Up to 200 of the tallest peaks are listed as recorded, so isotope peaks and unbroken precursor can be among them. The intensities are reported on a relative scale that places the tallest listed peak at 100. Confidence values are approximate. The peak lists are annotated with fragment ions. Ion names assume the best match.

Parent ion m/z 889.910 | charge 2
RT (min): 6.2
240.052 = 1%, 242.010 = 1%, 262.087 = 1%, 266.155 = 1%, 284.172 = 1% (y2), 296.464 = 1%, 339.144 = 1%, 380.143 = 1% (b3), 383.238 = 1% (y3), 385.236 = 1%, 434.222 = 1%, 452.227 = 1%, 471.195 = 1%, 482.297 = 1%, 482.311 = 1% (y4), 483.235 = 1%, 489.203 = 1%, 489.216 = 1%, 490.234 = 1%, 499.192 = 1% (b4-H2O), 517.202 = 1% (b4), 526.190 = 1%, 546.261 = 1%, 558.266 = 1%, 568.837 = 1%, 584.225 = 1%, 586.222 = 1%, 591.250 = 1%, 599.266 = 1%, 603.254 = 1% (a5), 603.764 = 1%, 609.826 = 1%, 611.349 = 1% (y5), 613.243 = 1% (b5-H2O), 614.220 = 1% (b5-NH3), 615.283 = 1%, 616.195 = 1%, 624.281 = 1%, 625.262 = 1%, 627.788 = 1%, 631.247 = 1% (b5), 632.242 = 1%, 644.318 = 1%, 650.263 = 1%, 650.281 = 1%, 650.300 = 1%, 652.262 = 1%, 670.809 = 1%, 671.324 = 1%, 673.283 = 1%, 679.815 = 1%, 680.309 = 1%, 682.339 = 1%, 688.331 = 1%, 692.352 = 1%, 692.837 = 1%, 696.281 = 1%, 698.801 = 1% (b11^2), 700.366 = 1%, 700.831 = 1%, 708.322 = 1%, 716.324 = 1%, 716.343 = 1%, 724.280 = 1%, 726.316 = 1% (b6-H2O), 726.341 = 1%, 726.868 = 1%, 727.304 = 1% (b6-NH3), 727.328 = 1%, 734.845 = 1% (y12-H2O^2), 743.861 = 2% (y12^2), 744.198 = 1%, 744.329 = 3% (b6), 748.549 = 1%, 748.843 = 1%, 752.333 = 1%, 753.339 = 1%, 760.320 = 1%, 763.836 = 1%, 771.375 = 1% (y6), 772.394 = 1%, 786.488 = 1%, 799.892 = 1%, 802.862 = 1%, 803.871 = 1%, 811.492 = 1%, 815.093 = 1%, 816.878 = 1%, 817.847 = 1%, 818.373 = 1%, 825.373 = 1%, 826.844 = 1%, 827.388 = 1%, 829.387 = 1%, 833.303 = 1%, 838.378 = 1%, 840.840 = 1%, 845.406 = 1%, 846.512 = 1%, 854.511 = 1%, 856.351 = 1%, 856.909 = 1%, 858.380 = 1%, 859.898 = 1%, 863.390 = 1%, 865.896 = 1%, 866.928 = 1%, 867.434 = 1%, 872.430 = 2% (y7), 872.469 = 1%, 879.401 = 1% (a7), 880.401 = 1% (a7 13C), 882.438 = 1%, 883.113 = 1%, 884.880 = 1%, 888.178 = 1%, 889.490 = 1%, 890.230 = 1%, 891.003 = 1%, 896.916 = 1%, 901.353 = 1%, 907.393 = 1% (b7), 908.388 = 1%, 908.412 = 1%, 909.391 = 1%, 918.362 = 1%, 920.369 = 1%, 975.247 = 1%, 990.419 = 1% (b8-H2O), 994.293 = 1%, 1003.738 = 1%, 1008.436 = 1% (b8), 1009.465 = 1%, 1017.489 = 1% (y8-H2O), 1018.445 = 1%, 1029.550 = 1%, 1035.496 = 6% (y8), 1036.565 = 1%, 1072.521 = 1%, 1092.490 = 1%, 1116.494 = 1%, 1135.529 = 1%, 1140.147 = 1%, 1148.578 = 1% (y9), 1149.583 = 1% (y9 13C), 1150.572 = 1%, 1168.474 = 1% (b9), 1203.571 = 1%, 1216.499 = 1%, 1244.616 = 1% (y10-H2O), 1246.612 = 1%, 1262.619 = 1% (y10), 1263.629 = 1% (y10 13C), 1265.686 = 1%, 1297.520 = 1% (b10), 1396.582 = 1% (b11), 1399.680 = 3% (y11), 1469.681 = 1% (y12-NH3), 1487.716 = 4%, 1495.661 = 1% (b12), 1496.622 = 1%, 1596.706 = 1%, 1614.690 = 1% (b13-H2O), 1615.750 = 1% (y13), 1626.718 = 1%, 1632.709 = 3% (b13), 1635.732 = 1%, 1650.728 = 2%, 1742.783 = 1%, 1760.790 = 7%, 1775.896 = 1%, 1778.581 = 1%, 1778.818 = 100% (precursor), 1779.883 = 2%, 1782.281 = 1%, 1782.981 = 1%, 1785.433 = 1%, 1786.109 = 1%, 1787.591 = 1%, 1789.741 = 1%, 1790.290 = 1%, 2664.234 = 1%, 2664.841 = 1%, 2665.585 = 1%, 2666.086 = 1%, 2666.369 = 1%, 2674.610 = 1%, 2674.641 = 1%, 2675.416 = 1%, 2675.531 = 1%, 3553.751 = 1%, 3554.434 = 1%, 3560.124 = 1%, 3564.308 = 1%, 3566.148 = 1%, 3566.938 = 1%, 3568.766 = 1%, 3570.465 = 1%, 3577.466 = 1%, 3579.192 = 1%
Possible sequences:
1. YESHNLYTC(cam)EVVHK, high
Modifications: carbamidomethylation on C9; Elemental formula: C78H115N21O25S; Calculated monoisotopic mass: 1777.8094 Da; Share of listed intensity explained: 73%; Measured neutral mass: 1777.805 Da; Peptide ends: one end was not made by the enzyme; Residues whose order the peaks leave open: none

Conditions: Organism(s): Mus musculus. Sample details: material: sperm; genotype: wild type; extract: urea lysate, trypsin digest. Cleavage enzyme: trypsin. Tandem mass spectra were obtained on timsTOF Pro.